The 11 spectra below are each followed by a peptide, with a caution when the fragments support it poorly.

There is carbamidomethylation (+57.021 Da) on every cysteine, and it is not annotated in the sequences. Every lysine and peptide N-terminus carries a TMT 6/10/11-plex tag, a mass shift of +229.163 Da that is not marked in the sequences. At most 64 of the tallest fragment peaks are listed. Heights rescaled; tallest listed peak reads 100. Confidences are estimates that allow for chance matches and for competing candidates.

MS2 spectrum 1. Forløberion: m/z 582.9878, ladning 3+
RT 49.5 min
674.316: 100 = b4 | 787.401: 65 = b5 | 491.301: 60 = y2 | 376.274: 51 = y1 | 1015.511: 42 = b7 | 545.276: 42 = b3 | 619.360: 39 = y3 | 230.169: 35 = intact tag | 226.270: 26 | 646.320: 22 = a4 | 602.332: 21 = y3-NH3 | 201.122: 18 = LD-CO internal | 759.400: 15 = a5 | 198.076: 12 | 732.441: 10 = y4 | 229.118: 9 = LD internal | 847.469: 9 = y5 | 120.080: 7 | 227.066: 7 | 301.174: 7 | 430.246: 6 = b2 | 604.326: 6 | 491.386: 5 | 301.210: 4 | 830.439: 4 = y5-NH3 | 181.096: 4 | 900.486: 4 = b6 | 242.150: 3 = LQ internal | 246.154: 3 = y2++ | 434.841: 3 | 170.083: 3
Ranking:
1) AEDELLDLQDK (firm, 99%)
Backbone bonds with an ion: 9 of 10
From protein: Leucine zipper protein 1 (LUZP1, Q86V48)
Position in protein: 40-50
Observed mass: 1745.942 Da

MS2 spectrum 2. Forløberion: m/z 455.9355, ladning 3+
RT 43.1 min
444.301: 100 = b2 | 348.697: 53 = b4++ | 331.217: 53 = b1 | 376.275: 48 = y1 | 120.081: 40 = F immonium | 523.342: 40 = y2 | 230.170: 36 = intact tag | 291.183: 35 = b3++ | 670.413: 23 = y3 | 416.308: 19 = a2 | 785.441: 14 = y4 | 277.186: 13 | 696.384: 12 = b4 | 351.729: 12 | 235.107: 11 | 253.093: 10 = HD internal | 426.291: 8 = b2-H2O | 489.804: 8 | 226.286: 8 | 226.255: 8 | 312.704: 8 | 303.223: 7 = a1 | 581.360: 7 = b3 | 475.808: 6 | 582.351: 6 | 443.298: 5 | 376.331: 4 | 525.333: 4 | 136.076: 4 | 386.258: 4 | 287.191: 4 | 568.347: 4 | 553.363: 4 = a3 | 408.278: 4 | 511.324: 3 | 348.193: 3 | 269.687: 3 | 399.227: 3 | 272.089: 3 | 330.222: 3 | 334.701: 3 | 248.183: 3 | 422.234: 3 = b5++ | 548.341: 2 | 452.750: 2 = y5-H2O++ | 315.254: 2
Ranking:
1) TIHDFFK (firm, 99%)
Backbone bonds with an ion: 6 of 6
From protein: Claspin (CLSPN, Q9HAW4)
Position in protein: 313-319
Observed mass: 1364.785 Da

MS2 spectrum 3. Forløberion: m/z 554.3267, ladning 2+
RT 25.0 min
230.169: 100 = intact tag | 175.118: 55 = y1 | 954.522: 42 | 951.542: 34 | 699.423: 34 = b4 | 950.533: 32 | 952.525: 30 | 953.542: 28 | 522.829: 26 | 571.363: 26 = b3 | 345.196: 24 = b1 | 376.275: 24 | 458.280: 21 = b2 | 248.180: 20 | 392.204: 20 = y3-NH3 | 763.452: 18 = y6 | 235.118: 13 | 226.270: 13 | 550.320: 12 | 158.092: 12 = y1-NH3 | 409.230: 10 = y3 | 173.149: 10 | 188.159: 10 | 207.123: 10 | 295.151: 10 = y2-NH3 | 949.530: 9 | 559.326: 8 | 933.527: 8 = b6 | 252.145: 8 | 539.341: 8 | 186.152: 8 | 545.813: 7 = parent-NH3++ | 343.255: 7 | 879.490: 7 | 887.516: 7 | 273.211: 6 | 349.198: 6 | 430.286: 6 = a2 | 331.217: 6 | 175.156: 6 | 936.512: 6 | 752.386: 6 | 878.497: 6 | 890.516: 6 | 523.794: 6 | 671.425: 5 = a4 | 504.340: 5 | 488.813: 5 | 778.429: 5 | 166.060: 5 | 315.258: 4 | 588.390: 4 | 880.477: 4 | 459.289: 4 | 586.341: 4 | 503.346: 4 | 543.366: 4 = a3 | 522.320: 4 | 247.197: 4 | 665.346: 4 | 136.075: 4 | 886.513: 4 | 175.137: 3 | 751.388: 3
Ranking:
1) DLLQPHR (firm, 98%)
Backbone bonds with an ion: 5 of 6
From protein: Protein O-glucosyltransferase 3 (POGLUT3, Q7Z4H8)
Position in protein: 450-456
Observed mass: 1106.639 Da

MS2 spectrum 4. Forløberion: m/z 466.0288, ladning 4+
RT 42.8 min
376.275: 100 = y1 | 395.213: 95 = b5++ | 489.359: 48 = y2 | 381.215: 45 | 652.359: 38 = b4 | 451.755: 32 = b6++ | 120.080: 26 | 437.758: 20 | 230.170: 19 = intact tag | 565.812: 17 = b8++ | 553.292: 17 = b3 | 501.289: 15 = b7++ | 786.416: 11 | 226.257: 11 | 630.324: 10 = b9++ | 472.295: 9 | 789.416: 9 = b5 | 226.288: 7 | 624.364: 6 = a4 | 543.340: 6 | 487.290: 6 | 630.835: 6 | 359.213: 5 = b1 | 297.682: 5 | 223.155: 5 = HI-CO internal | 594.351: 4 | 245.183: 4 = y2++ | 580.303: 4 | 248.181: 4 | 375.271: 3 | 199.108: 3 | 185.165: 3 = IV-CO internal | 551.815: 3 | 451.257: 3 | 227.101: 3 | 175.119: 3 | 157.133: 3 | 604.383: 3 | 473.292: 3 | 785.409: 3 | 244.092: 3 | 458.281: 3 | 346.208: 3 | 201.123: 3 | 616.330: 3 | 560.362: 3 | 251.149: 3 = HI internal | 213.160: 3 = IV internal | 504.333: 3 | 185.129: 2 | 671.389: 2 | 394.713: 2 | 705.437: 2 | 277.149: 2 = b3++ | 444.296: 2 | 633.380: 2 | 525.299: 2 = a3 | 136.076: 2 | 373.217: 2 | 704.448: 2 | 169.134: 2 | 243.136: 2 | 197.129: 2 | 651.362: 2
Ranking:
1) EGHVHIVEELLK (firm, 99%)
Backbone bonds with an ion: 10 of 11
From protein: Kinase D-interacting substrate of 220 kDa (KIDINS220, Q9ULH0)
Position in protein: 81-92
Observed mass: 1860.086 Da

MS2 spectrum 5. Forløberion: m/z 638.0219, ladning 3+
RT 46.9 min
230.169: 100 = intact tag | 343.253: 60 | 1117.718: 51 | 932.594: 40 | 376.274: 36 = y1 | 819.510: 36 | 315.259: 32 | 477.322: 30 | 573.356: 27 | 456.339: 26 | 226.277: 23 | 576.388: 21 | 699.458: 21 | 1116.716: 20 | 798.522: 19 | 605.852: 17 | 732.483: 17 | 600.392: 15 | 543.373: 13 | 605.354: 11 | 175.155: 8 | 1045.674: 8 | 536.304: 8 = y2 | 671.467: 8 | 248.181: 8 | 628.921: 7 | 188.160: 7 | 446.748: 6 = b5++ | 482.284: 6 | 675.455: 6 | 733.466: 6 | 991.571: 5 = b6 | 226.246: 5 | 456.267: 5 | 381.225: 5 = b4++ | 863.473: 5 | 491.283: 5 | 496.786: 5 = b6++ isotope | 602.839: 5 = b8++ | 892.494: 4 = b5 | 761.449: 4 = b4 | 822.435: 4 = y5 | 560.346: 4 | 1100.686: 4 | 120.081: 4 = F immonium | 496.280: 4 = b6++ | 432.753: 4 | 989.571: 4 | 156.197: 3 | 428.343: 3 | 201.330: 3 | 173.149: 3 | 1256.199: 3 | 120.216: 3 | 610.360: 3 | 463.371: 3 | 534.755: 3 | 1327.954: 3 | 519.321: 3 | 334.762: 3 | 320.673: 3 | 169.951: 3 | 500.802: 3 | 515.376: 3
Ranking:
1) RVFEMVVNTACK (good, 90%)
Backbone bonds with an ion: 7 of 11
From protein: Structural maintenance of chromosomes protein 5 (SMC5, Q8IY18)
Position in protein: 1032-1043
Observed mass: 1911.044 Da

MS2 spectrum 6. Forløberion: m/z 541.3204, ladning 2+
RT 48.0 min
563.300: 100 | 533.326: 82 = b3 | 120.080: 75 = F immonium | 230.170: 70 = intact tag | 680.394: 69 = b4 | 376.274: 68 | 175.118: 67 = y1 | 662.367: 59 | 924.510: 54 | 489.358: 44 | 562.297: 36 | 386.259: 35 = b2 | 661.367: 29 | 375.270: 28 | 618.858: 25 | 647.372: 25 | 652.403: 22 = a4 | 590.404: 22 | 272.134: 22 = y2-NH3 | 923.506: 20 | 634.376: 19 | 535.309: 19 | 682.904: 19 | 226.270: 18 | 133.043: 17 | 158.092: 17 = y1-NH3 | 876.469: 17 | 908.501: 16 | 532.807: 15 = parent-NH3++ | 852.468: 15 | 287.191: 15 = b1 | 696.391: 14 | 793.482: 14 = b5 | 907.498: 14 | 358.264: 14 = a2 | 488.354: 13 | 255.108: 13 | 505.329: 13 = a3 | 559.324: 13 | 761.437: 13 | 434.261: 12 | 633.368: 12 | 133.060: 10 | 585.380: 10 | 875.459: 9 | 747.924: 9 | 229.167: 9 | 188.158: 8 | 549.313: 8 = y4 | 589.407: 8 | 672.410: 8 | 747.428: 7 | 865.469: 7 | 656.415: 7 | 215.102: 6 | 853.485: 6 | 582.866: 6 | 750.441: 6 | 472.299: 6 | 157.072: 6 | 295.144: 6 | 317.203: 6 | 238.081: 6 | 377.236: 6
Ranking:
1) GVFFLNR (fair, 80%)
2) GVFFINR (speculative, 15%)
These differ only by I and L, which have the same mass.
Observed mass: 1080.626 Da

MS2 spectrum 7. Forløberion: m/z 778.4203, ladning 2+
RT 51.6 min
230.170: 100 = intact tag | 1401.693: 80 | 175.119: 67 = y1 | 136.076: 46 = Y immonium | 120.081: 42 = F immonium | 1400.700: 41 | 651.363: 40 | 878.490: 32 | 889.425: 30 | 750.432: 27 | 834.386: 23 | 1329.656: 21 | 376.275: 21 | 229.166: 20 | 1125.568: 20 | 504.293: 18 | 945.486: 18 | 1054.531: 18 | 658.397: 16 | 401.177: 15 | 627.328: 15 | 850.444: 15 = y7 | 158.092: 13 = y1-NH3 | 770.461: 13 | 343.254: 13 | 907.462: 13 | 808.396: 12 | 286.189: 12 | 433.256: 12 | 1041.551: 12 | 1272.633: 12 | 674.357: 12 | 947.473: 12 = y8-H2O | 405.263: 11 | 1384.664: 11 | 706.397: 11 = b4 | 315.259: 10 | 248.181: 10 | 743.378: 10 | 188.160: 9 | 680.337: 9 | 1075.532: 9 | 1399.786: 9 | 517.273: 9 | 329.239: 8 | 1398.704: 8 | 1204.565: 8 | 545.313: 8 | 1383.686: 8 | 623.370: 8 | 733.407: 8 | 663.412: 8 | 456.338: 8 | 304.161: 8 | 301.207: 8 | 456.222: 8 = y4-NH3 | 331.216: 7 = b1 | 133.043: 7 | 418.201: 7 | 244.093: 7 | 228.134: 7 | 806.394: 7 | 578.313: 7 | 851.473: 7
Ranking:
1) TLFDTYLPNSR (good, 90%)
Backbone bonds with an ion: 3 of 10
From protein: Intermembrane lipid transfer protein VPS13B (VPS13B, Q7Z7G8)
Position in protein: 3543-3553
Observed mass: 1554.826 Da

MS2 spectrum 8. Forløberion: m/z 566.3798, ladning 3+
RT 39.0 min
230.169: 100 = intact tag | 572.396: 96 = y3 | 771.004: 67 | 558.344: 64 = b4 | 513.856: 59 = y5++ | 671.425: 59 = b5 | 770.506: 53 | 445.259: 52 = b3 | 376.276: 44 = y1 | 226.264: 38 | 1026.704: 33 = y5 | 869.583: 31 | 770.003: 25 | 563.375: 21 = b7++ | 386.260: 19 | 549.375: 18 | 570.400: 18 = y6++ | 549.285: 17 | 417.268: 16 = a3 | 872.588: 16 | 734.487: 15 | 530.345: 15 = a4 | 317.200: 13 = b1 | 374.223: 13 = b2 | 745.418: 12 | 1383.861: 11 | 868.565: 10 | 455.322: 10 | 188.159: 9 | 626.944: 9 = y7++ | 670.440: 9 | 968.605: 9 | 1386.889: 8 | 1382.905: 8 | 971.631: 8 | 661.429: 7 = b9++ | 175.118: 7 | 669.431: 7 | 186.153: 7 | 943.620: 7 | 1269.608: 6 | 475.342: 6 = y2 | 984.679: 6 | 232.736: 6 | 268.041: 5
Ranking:
1) SGAILPKPVK (firm, 99%)
Backbone bonds with an ion: 8 of 9
From protein: Essential MCU regulator, mitochondrial (SMDT1, Q9H4I9)
Position in protein: 53-62
Observed mass: 1696.118 Da

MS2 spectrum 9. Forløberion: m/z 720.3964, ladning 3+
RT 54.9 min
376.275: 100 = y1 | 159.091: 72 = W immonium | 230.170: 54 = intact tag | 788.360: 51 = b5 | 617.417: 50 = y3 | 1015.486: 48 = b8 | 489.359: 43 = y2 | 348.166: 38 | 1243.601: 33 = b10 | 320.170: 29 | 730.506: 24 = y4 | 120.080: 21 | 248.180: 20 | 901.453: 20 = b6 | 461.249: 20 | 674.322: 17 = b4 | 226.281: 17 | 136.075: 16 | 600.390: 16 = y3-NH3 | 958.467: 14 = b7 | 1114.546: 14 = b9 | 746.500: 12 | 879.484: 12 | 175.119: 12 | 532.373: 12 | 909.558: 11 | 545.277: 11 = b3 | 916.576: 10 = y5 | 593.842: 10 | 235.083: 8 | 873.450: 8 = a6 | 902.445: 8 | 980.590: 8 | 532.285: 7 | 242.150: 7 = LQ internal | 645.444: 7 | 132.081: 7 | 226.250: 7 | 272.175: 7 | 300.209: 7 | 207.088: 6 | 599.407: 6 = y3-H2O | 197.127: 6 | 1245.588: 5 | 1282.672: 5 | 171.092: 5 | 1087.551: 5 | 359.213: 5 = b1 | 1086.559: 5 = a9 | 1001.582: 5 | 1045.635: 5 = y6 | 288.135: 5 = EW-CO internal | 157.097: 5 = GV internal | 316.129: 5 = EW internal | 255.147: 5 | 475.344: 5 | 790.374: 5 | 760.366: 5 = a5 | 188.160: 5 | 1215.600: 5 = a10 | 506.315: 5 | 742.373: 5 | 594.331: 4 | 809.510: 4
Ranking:
1) EGEENIGGVEWLQIK (firm, 99%)
Backbone bonds with an ion: 13 of 14
From protein: General transcription factor 3C polypeptide 6 (GTF3C6, Q969F1)
Position in protein: 115-129
Observed mass: 2158.167 Da

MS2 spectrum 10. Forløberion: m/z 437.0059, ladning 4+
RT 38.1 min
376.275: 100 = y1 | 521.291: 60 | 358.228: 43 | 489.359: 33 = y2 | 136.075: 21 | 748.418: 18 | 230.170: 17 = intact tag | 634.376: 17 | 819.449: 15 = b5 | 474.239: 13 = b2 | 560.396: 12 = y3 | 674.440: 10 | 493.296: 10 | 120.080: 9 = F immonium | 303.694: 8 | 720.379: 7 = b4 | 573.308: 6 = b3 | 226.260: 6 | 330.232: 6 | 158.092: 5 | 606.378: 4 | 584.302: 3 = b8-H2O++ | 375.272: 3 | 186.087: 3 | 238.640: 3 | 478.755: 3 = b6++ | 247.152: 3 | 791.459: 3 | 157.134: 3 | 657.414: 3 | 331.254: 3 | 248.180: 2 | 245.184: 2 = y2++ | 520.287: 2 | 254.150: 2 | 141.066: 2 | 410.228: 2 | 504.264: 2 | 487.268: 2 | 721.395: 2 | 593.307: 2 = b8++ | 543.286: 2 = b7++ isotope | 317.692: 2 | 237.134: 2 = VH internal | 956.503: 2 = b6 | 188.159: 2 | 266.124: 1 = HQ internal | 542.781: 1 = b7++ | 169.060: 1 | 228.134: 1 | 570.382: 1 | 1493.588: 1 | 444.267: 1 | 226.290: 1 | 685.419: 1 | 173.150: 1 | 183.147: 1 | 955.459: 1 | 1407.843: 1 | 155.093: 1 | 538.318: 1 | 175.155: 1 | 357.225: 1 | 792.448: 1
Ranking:
1) EDVFVHQTAIK (firm, 99%)
Backbone bonds with an ion: 9 of 10
Observed mass: 1743.994 Da

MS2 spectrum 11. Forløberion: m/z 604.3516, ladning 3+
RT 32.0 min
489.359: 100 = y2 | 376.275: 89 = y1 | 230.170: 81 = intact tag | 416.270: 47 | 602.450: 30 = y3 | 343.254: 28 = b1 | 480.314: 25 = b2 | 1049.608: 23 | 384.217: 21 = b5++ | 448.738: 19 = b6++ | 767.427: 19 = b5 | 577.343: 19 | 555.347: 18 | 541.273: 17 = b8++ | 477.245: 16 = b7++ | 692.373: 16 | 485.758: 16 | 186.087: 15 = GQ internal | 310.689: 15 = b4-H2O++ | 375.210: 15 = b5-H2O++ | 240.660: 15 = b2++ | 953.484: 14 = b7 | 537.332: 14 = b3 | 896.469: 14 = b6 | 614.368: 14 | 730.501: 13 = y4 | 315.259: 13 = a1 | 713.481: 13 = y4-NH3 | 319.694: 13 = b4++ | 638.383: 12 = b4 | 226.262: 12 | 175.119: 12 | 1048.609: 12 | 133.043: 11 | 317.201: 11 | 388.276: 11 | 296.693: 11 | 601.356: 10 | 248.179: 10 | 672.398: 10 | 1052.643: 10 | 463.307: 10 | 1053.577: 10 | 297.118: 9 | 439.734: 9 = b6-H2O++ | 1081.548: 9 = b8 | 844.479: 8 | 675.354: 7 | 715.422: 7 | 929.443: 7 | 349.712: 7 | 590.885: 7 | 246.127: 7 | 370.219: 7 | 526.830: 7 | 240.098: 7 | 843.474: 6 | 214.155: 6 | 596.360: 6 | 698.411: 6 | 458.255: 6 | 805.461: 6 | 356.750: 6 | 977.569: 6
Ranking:
1) IHGTEEGQQILK (firm, 99%)
Backbone bonds with an ion: 11 of 11
From protein: Nuclear mitotic apparatus protein 1 (NUMA1, Q14980)
Position in protein: 43-54
Observed mass: 1810.033 Da

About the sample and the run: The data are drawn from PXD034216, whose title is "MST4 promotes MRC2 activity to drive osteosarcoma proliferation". Sample from Homo sapiens. Experimental condition: strain: SaOS-2; material: osteosarcoma cells; tmt mix: MST4 overexpression and empty vector control, three replicates each. The protein sample was treated with trypsin for digestion. The instrument in this experiment was Orbitrap Fusion; ions were fragmented by HCD.